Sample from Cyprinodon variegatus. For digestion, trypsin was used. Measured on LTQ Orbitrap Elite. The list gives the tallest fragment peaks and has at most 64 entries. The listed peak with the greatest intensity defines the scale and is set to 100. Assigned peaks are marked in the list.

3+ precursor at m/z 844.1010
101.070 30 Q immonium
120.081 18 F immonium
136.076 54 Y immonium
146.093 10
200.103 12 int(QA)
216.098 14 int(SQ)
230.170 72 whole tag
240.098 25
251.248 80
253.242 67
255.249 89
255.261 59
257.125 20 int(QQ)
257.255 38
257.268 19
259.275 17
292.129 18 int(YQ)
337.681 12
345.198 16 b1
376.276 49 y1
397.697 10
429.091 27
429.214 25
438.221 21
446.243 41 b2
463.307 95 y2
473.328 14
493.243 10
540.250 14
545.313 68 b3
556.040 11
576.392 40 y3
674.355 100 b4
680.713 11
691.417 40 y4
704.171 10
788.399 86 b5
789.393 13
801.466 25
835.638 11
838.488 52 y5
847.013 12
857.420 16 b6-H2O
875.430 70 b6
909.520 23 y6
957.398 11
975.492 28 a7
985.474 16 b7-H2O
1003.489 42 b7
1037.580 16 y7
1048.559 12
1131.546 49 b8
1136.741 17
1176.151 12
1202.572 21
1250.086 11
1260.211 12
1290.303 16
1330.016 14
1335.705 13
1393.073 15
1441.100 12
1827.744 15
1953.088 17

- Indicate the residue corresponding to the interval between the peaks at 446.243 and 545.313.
  The observed gap, 99.070, agrees with the residue mass of valine (V), 99.068.

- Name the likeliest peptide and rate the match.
  (+229.16)-DTVENSQQAYQQAFDISK(+229.16) (prob. 0.99)

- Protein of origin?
  Tyrosine 3-monooxygenase/tryptophan 5-monooxygenase activation protein beta (A0A3Q2D2A7), residues 140 to 157.

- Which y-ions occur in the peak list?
  y1, y2, y3, y4, y5, y6 and y7.

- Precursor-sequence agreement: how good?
  Expected m/z 844.0990; deviation +2.3 ppm.